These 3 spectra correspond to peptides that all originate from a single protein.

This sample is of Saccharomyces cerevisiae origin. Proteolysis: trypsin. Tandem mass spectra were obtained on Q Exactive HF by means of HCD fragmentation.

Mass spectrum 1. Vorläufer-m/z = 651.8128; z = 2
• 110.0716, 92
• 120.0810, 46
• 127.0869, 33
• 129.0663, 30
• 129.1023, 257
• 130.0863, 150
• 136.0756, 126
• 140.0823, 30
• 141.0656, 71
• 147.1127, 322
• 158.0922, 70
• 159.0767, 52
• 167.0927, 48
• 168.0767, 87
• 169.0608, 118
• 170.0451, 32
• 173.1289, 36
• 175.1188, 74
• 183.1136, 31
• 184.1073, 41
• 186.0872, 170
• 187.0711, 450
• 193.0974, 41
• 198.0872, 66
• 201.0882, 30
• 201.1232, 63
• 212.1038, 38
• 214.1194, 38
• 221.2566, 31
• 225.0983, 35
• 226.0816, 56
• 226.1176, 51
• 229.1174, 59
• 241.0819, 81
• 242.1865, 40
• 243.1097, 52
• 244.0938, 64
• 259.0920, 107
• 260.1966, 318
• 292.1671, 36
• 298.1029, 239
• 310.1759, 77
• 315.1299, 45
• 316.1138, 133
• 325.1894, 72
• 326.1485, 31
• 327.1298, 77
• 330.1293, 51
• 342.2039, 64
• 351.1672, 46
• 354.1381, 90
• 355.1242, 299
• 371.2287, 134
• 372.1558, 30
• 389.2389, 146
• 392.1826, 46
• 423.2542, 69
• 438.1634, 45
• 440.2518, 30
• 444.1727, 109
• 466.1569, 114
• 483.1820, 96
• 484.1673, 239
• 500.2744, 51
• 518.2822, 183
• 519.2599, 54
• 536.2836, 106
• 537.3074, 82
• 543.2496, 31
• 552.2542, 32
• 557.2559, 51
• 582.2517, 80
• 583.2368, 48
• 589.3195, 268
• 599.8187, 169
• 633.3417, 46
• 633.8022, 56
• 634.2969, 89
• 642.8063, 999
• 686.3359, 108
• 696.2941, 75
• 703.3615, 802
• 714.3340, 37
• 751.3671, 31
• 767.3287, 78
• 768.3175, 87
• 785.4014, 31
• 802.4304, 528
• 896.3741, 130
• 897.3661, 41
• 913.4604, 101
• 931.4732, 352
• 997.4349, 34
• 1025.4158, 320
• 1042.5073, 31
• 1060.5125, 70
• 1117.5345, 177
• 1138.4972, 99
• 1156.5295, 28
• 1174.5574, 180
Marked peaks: {"y1 +K": 147.1127, "y2 +L": 260.1966, "y3 +E": 389.2389, "y4 +E": 518.2822, "y5 +A": 589.3195, "y6 +N": 703.3615, "y7 +V": 802.4304, "y8 +E": 931.4732, "y9 +E": 1060.5125, "y10 +G": 1117.5345, "y11 +G": 1174.5574, "b2 +QG": 186.0872, "b3 +G": 243.1097, "y1-H2O": 129.1023, "y1-NH3": 130.0863, "y2-H2O": 242.1865, "y3-H2O": 371.2287, "y4-H2O": 500.2744, "y6-NH3": 686.3359, "y7-NH3": 785.4014, "y8-H2O": 913.4604, "y9-H2O": 1042.5073, "b2-H2O": 168.0767, "b2-NH3": 169.0608, "b3-H2O": 225.0983, "b3-NH3": 226.0816, "b4-H2O": 354.1381, "b4-NH3": 355.1242, "b5-H2O": 483.1820, "b5-NH3": 484.1673, "b6-H2O": 582.2517, "b6-NH3": 583.2368, "b7-H2O": 696.2941, "b8-H2O": 767.3287, "b8-NH3": 768.3175, "b9-H2O": 896.3741, "b9-NH3": 897.3661, "b10-H2O": 1025.4158, "b11-H2O": 1138.4972, "a2": 158.0922, "precursor-H2O 2+": 642.8063, "internal GE-CO": 159.0767, "internal GE": 187.0711, "internal AE": 201.0882, "internal EV-CO": 201.1232, "internal VN": 214.1194, "internal EV": 229.1174, "internal EE-H2O": 241.0819, "internal GGE": 244.0938, "internal EE": 259.0920, "internal GEE-H2O": 298.1029, "internal NAE": 315.1299, "internal GEE": 316.1138, "internal AEE": 330.1293, "internal NAEE": 444.1727}
Proposed sequence: QGGEEVNAEELK 0.99

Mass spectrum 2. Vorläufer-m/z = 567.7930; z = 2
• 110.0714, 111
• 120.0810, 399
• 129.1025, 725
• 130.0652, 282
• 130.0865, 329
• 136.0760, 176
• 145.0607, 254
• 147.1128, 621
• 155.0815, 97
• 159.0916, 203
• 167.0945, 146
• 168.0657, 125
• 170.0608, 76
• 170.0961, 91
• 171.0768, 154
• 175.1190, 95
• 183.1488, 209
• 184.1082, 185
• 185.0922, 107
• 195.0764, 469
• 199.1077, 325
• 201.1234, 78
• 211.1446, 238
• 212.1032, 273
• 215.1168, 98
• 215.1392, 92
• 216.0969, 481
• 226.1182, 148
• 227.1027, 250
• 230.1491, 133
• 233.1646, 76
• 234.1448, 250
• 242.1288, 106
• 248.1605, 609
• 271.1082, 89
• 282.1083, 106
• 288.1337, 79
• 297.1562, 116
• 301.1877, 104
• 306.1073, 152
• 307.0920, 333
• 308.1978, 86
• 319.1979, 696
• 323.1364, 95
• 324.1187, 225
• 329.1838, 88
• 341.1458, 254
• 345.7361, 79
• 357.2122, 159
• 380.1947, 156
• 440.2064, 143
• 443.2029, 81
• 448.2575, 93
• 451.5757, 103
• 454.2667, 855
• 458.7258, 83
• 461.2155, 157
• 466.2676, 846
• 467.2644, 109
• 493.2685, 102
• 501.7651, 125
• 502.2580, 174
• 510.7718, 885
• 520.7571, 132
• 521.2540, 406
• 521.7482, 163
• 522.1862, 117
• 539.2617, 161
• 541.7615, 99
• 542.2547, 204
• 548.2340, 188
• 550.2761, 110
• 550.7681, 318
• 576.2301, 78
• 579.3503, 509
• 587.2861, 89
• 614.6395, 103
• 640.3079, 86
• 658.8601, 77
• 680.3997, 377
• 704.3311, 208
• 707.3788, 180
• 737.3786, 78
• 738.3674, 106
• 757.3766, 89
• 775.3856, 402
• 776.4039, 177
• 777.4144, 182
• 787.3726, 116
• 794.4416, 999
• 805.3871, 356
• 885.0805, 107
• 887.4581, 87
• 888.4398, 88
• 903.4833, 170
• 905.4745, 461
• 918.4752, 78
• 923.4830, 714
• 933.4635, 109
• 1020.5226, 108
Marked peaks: {"y1 +K": 147.1128, "y2 +T": 248.1605, "y3 +A": 319.1979, "y4 +F": 466.2676, "y5 +L": 579.3503, "y6 +T": 680.3997, "y7 +N": 794.4416, "y8 +E": 923.4830, "y9 2+ +P": 510.7718, "b2 +NP": 212.1032, "b3 +E": 341.1458, "y1-H2O": 129.1025, "y1-NH3": 130.0865, "y2-H2O": 230.1491, "y3-H2O": 301.1877, "y4-H2O": 448.2575, "y7-NH3": 777.4144, "y8-H2O": 905.4745, "y9-H2O 2+": 501.7651, "y9-NH3 2+": 502.2580, "b2-NH3": 195.0764, "b3-H2O": 323.1364, "b3-NH3": 324.1187, "a2": 184.1082, "internal PE-CO": 199.1077, "internal TL": 215.1392, "internal NT": 216.0969, "internal PE": 227.1027, "internal NTL": 329.1838, "Imm-F": 120.0810}
Proposed sequence: NPENTLFATK 0.99

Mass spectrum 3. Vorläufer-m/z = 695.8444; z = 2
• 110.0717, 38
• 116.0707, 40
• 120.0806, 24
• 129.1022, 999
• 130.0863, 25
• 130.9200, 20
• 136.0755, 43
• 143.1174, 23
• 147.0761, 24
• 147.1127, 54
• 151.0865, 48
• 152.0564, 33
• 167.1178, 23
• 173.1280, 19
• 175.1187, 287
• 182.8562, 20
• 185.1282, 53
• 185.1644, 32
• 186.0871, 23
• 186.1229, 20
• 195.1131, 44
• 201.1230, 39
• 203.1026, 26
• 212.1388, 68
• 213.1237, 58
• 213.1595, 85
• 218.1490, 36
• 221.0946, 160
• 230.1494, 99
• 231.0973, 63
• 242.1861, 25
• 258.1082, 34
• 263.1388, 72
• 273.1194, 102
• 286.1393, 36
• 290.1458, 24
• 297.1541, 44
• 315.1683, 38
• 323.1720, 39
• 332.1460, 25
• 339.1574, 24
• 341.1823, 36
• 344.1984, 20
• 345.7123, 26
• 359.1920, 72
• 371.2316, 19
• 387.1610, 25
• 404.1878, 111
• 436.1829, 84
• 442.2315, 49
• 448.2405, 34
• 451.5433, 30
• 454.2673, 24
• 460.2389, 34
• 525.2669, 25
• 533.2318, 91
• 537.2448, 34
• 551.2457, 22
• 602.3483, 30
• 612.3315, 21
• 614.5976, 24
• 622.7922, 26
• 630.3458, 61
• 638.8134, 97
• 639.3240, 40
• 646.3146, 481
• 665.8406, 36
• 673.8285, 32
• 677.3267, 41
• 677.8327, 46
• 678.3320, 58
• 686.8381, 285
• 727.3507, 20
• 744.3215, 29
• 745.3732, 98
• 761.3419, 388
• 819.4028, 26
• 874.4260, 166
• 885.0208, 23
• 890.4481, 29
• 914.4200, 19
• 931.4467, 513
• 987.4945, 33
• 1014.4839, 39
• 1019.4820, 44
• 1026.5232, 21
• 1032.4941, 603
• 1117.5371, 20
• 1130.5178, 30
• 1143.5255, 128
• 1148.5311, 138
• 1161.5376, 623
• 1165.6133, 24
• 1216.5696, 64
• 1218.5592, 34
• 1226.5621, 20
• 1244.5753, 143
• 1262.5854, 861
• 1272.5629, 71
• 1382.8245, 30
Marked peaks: {"y1 +R": 175.1187, "y2 +D": 290.1458, "y3 +N": 404.1878, "y4 +E": 533.2318, "y5 +L": 646.3146, "y6 +D": 761.3419, "y7 +I": 874.4260, "y8 +G": 931.4467, "y9 +T": 1032.4941, "y10 +E": 1161.5376, "y11 +T": 1262.5854, "b2 +KT": 230.1494, "b3 +E": 359.1920, "b4 +T": 460.2389, "b6 +GI": 630.3458, "b7 +D": 745.3732, "b9 +LE": 987.4945, "b11 +ND": 1216.5696, "y2-NH3": 273.1194, "y3-NH3": 387.1610, "y6-NH3": 744.3215, "y8-NH3": 914.4200, "y9-H2O": 1014.4839, "y10-H2O": 1143.5255, "y11-H2O": 1244.5753, "y11-H2O 2+": 622.7922, "b2-H2O": 212.1388, "b2-NH3": 213.1237, "b3-H2O": 341.1823, "b4-H2O": 442.2315, "b6-H2O": 612.3315, "a6": 602.3483, "precursor-H2O 2+": 686.8381, "internal TE-CO": 203.1026, "internal TE": 231.0973, "internal GID": 286.1393, "internal TET": 332.1460}
Proposed sequence: KTETGIDLENDR 0.99

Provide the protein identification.
Import motor subunit, mitochondrial (SSC1, P0CS90).

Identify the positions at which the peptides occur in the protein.
NPENTLFATK (89-98), KTETGIDLENDR (268-279), QGGEEVNAEELK (603-614).

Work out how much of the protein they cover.
34 of its 654 residues (5%).